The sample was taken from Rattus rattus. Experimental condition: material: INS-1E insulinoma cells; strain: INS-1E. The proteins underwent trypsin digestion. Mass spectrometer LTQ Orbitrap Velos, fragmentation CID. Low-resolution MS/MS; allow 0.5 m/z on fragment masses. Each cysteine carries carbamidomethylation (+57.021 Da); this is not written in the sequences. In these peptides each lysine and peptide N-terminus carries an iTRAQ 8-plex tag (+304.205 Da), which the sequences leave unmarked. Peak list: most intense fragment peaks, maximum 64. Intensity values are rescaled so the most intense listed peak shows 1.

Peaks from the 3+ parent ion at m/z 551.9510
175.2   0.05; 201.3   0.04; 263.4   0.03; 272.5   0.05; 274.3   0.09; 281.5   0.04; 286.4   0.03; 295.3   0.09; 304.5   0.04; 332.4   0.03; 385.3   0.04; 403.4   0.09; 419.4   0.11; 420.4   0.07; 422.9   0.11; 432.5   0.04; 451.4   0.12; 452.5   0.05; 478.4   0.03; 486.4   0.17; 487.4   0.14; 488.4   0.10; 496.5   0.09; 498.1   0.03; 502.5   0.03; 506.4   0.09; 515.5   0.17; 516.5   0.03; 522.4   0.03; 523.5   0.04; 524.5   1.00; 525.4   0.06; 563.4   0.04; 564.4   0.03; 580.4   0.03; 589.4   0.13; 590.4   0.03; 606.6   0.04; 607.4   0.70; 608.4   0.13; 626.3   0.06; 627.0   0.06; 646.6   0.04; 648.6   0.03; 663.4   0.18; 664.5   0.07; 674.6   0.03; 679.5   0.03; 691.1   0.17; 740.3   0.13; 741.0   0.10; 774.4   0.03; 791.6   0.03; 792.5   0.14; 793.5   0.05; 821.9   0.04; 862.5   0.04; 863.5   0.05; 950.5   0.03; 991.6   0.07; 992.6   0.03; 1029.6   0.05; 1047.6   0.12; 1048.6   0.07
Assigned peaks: 175.2 y1 +R, 274.3 y2 +V, 403.4 y3 +E, 663.4 y5 +LM(+15.99), 792.5 y6 +E, 863.5 y7 +A, 950.5 y8 +S, 1047.6 y9 +P, 524.5 y9 2+, 419.4 b1 +N, 506.4 b2 +S, 607.4 b3 +T, 791.6 b5 +PS, 862.5 b6 +A, 991.6 b7 +E, 496.5 b7 2+, 691.1 b10 2+ +LM(+15.99)E, 740.3 b11 2+ +V, 385.3 y3-H2O, 1029.6 y9-H2O, 515.5 y9-H2O 2+, 589.4 b3-H2O, 422.9 b6-H2O 2+, 478.4 a2, 608.4 b3 iso1, 664.5 y5 iso1, 793.5 y6 iso1, 992.6 b7 iso1, 1048.6 y9 iso1
Call: NSTPSAELM(+15.99)EVR - 99%
Modifications: oxidation on M9; Elemental formula: C61[13C]7H116N19[15N]O25S; Monoisotopic mass: 1652.8346 Da; Precursor mass error: -2.1 ppm; Explained intensity: 69%; Backbone bonds with an ion: 10 of 11; Measured neutral mass: 1652.831 Da